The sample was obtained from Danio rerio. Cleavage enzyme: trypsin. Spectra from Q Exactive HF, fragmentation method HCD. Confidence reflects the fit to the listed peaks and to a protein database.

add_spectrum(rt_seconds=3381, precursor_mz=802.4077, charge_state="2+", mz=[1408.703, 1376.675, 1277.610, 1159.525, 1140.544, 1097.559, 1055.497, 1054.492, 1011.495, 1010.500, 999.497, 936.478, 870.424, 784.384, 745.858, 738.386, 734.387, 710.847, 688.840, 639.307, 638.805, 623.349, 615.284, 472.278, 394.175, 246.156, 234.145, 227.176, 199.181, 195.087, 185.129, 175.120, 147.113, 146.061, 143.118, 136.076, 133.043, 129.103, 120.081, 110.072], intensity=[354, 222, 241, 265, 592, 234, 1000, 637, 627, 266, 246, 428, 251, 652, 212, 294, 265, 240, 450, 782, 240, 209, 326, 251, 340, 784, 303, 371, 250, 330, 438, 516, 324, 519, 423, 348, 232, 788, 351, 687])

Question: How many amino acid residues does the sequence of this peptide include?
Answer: Peptide length = 13 residues.

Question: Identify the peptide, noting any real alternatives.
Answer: IALFC(cam)HQLNIC(cam)SK
Estimated confidence: 0.99

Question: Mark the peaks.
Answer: 129.103 y1-H2O | 110.072 immonium H | 185.129 b2 | 120.081 immonium F | 394.175 y3 | 147.113 y1 | 234.145 y2 | 1159.525 y9 | 734.387 y6 | 870.424 b7 | 999.497 y8 | 1097.559 b9 | 133.043 immonium C(cam) | 745.858 y12++

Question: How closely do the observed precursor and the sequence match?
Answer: Calculation gives m/z 802.4078, hence an error of -0.1 ppm.

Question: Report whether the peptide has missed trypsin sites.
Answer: The peptide contains none.

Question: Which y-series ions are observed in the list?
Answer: y1, y2, y3, y6, y8, y9 and y12.